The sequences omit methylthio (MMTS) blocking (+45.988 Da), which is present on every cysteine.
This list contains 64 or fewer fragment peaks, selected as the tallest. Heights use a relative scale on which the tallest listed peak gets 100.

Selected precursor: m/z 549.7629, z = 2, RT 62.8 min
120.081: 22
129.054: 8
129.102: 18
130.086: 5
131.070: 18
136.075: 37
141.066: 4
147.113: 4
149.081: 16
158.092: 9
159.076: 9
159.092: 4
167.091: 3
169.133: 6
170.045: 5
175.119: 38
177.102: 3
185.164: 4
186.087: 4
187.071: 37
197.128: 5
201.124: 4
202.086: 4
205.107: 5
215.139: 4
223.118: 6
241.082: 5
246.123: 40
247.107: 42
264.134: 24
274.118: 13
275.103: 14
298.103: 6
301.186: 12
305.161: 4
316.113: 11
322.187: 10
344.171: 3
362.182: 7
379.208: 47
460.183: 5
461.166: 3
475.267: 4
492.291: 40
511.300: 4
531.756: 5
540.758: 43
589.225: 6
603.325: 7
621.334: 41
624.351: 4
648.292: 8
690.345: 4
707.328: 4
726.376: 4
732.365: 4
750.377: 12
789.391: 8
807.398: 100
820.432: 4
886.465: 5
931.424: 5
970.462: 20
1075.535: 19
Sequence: QYGEEIGFR - confident
Modifications: none
Molecular formula: C49H71N13O16
Calculated mass: 1097.5142 Da
Explained intensity: 66%
Bond coverage: 8 of 8
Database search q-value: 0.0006
Protein match: Lipoyl synthase, chloroplastic (LIP1P, A0AAF6ATP4)
Residues: 368-376
Precursor neutral mass: 1097.511 Da
Residues whose order the peaks leave open: none
Fragment assignments:
120.081: 22 immonium F
129.054: 8 n/a
129.102: 18 n/a
130.086: 5 n/a
131.070: 18 n/a
136.075: 37 immonium Y
141.066: 4 n/a
147.113: 4 n/a
149.081: 16 n/a
158.092: 9 y1-NH3
159.076: 9 internal GE-CO
159.092: 4 n/a
167.091: 3 n/a
169.133: 6 n/a
170.045: 5 n/a
175.119: 38 y1
177.102: 3 n/a
185.164: 4 n/a
186.087: 4 n/a
187.071: 37 internal GE
197.128: 5 n/a
201.124: 4 n/a
202.086: 4 n/a
205.107: 5 n/a
215.139: 4 n/a
223.118: 6 n/a
241.082: 5 n/a
246.123: 40 n/a
247.107: 42 n/a
264.134: 24 a2
274.118: 13 b2-H2O
275.103: 14 b2-NH3
298.103: 6 internal GEE-H2O
301.186: 12 n/a
305.161: 4 y2-NH3
316.113: 11 internal GEE
322.187: 10 y2
344.171: 3 n/a
362.182: 7 y3-NH3
379.208: 47 y3
460.183: 5 b4-H2O
461.166: 3 b4-NH3
475.267: 4 y4-NH3
492.291: 40 y4
511.300: 4 n/a
531.756: 5 n/a
540.758: 43 parent-H2O^2+
589.225: 6 b5-H2O
603.325: 7 y5-H2O
621.334: 41 y5
624.351: 4 n/a
648.292: 8 n/a
690.345: 4 n/a
707.328: 4 n/a
726.376: 4 n/a
732.365: 4 y6-H2O
750.377: 12 y6
789.391: 8 y7-H2O
807.398: 100 y7
820.432: 4 n/a
886.465: 5 n/a
931.424: 5 n/a
970.462: 20 y8
1075.535: 19 n/a

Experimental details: Organism(s): Marchantia polymorpha. Proteins were digested with trypsin. Measured on Orbitrap Exploris 480 (HCD).